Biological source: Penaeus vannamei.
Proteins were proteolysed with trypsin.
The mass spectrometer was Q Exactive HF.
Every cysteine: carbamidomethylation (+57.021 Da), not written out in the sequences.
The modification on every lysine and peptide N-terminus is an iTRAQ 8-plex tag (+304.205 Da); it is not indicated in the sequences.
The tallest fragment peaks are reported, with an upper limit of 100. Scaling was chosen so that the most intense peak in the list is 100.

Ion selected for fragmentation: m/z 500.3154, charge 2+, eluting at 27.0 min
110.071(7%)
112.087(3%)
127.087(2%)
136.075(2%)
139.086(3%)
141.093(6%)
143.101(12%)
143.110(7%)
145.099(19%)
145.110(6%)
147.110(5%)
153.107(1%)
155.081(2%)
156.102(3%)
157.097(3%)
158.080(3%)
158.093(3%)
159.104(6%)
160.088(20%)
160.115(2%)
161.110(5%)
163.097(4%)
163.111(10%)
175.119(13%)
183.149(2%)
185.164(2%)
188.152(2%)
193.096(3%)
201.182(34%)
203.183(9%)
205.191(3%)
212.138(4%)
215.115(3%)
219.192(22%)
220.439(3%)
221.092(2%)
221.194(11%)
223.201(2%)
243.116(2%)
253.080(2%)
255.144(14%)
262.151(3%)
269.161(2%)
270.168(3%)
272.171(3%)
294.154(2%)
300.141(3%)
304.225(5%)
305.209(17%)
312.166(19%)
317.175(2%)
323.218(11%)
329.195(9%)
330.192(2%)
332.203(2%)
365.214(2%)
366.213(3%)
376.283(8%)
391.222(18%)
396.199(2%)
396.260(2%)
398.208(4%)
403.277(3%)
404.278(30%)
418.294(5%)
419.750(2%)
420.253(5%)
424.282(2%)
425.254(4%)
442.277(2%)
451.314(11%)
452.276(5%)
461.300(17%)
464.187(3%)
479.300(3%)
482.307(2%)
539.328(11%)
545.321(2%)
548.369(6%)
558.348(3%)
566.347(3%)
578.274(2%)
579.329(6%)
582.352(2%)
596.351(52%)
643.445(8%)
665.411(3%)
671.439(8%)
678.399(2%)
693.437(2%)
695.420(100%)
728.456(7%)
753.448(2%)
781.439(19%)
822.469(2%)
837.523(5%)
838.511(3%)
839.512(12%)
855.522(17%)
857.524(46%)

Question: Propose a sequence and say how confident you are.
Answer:
#1 VGPIGPR, 99%

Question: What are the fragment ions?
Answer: 175.119 = y1+, 272.171 = y2+, 329.195 = y3+, 442.277 = y4+, 539.328 = y5+, 270.168 = y5++, 596.351 = y6+, 404.278 = b1+, 461.300 = b2+, 558.348 = b3+, 671.439 = b4+, 728.456 = b5+, 158.093 = y1-NH3+, 255.144 = y2-NH3+, 312.166 = y3-NH3+, 425.254 = y4-NH3+, 579.329 = y6-NH3+, 376.283 = a1+, 643.445 = a4+, 112.087 = Imm-R-NH3, 305.209 = cleaved tag

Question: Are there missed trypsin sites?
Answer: None.